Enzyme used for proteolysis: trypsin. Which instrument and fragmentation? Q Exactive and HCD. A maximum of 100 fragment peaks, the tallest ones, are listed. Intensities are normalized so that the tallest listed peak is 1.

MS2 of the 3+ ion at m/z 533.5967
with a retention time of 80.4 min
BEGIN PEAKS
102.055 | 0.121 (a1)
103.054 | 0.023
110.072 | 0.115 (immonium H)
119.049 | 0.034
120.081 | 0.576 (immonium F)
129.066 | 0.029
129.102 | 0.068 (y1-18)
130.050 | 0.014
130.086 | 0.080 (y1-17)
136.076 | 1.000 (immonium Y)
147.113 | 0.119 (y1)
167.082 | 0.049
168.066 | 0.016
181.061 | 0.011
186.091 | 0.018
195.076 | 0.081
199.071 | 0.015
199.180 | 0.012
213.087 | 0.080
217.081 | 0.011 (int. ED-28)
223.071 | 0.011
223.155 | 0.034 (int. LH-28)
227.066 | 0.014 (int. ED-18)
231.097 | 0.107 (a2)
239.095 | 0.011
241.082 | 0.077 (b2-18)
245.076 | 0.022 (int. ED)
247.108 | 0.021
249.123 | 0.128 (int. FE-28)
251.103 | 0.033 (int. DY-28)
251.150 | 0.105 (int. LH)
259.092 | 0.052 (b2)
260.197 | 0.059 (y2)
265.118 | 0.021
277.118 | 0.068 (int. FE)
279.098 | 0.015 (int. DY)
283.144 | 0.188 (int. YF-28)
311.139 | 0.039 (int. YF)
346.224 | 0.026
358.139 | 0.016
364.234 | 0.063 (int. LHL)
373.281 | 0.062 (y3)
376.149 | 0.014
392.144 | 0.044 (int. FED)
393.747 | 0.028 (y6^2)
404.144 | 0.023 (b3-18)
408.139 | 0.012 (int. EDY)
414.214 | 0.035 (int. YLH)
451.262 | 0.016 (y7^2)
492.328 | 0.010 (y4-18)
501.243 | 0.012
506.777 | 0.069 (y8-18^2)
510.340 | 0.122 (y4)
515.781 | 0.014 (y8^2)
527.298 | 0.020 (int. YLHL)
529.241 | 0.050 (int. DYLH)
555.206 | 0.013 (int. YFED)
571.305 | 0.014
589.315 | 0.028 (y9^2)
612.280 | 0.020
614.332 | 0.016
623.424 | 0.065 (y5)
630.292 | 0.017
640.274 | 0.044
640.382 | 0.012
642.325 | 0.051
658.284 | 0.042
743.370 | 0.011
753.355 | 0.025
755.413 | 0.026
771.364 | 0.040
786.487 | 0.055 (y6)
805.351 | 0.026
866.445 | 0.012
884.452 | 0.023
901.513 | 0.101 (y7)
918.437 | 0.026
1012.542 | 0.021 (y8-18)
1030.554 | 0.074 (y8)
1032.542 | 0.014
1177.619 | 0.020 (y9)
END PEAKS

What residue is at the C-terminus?
It is lysine (K).

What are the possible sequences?
EEYFEDYLHLLK
Estimated probability: 99%